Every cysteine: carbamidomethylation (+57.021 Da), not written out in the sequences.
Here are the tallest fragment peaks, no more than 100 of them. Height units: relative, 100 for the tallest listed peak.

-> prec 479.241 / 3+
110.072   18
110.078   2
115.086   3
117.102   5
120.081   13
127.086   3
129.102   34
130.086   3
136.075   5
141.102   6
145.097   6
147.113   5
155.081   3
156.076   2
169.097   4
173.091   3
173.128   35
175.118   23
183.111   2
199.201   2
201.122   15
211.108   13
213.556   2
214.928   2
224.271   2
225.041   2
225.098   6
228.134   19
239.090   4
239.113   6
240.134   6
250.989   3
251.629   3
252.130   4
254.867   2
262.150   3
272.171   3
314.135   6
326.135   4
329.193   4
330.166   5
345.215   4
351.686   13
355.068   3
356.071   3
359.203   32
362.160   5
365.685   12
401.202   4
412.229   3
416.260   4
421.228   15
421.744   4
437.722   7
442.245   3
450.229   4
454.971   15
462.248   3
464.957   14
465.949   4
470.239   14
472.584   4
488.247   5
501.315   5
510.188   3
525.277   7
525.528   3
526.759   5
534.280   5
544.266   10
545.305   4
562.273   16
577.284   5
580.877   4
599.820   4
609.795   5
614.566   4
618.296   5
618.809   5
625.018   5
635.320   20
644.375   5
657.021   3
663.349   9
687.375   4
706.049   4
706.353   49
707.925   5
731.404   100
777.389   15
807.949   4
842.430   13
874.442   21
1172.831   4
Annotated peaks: 175.118 is y1, 262.150 is y2, 359.203 is y3, 488.247 is y4, 635.320 is y5, 706.353 is y6, 777.389 is y7, 874.442 is y8, 437.722 is y8^2+, 618.296 is y11^2+, 450.229 is y12^3+, 201.122 is b2, 562.273 is b5, 330.166 is b6^2+, 365.685 is b7^2+, 401.202 is b8^2+, 470.239 is y4-H2O, 609.795 is y11-NH3^2+, 183.111 is b2-H2O, 544.266 is b5-H2O, 173.128 is a2, 534.280 is a5, 141.102 is internal-PA-CO, 169.097 is internal-PA, 225.098 is internal-HS, 240.134 is internal-PAA, 314.135 is internal-EPS, 362.160 is internal-HSH, 110.072 is imm H, 120.081 is imm F
Top hit: SLHSHPAAFEPSR
Chance of being right: 99%
Calculated monoisotopic mass: 1434.7004 Da
Cleavages seen: 10 of 12
Order taken from the database: H3-H5

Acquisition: Sample: Homo sapiens. Fragmentation = HCD.